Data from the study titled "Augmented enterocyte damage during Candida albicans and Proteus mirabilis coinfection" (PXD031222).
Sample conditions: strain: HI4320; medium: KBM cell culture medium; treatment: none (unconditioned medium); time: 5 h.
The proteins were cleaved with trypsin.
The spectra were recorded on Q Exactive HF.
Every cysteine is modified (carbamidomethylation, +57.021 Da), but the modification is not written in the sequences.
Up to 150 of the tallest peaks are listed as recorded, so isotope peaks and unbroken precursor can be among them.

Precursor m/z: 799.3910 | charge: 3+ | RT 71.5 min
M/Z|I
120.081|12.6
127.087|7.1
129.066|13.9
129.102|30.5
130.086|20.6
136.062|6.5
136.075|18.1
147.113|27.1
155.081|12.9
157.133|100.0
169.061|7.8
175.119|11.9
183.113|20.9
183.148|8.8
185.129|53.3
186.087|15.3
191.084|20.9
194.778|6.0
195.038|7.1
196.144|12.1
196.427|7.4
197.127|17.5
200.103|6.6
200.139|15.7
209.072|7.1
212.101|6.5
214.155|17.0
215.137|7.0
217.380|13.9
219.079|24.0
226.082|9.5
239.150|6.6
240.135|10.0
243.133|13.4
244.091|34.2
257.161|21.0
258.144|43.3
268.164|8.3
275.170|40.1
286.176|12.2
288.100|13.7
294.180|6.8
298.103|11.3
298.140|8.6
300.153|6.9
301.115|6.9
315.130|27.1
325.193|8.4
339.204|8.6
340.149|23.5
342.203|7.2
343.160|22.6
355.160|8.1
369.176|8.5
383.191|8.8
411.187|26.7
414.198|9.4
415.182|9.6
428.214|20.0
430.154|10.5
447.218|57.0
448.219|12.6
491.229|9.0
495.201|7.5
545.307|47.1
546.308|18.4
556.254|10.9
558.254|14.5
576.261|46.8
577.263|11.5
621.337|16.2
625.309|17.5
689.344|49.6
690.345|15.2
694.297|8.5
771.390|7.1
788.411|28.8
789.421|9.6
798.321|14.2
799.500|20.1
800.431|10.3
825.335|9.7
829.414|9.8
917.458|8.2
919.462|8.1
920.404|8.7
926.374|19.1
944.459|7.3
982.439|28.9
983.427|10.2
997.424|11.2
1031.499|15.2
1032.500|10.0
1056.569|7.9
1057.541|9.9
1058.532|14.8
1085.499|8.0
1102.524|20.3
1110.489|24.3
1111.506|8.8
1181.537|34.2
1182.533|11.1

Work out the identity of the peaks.
129.102 -> y1-H2O+, 130.086 -> y1-NH3+, 147.113 -> y1+, 157.133 -> a2+, 185.129 -> b2+, 186.087 -> int. AN, 197.127 -> int. IT-H2O, 200.103 -> int. QA, 215.137 -> int. IT, 243.133 -> int. IE, 244.091 -> int. QD, 257.161 -> y2-H2O+, 258.144 -> y2-NH3+, 268.164 -> b3-H2O+, 275.170 -> y2+, 286.176 -> b3+, 300.153 -> int. IEG, 301.115 -> int. GDQ, 315.130 -> int. DQA, 339.204 -> b4-H2O+, 342.203 -> int. EVI, 343.160 -> int. NEV, 414.198 -> int. ANEV, 415.182 -> int. IEGD, 428.214 -> int. DQAL, 430.154 -> int. EGDQ, 447.218 -> y4+, 448.219 -> y4+ 13C, 558.254 -> y5-H2O+, 576.261 -> y5+, 577.263 -> y5+ 13C, 625.309 -> b6+, 689.344 -> y6+, 690.345 -> y6+ 13C, 771.390 -> y7-NH3+, 788.411 -> y7+, 789.421 -> y7+ 13C, 829.414 -> y15++, 917.458 -> y8+, 982.439 -> b9+, 1031.499 -> y9+, 1032.500 -> y9+ 13C, 1085.499 -> y10-NH3+, 1102.524 -> y10+, 1110.489 -> b10+, 1181.537 -> b11+, 1182.533 -> b11+ 13C

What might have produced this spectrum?
AITAMHNQDQALANEVIEGDQK
Chance of being right: 99%

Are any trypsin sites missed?
No missed cleavages.

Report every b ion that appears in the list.
b2, b3, b6, b9, b10 and b11.

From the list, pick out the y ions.
y1, y2, y4, y5, y6, y7, y8, y9, y10 and y15.